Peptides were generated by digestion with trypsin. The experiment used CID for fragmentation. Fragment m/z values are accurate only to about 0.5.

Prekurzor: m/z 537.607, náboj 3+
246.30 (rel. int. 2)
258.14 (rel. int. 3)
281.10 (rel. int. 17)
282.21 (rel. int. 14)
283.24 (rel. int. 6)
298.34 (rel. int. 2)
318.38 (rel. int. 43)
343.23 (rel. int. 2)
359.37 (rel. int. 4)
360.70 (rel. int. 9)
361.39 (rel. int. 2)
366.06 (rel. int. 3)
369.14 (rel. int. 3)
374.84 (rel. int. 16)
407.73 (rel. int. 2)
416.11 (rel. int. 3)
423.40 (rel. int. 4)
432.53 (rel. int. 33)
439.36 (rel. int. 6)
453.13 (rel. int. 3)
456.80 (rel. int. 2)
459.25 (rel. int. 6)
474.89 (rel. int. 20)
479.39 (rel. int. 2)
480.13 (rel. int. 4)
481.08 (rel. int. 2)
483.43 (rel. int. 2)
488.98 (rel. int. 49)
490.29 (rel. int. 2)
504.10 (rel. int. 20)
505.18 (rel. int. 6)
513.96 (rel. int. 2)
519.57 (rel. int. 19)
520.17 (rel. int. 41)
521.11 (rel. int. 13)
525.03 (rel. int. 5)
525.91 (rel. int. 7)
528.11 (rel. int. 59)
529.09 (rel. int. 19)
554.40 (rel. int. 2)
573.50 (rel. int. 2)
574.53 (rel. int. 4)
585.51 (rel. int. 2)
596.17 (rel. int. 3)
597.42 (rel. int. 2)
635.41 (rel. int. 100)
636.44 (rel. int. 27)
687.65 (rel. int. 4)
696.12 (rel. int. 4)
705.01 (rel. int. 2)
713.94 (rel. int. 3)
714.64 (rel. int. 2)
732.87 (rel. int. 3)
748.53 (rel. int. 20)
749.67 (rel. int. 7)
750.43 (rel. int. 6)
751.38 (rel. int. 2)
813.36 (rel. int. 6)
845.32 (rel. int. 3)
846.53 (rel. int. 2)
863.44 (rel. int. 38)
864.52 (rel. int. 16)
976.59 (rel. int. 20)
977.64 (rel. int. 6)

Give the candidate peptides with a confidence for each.
IARDEYDLPVYEK, probability 0.99

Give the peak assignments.
318.38 y5²⁺
374.84 y6²⁺ or b6²⁺
432.53 y7²⁺ or b7²⁺
488.98 b8²⁺
513.96 y8²⁺
585.51 b5
635.41 y5
636.44 y5 iso1
713.94 y11²⁺
748.53 y6 or b6
863.44 b7
864.52 b7 iso1
976.59 b8
977.64 b8 iso1

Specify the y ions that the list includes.
y5, y8 and y11.

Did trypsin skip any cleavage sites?
Cleavage did not occur after R3; the total is 1.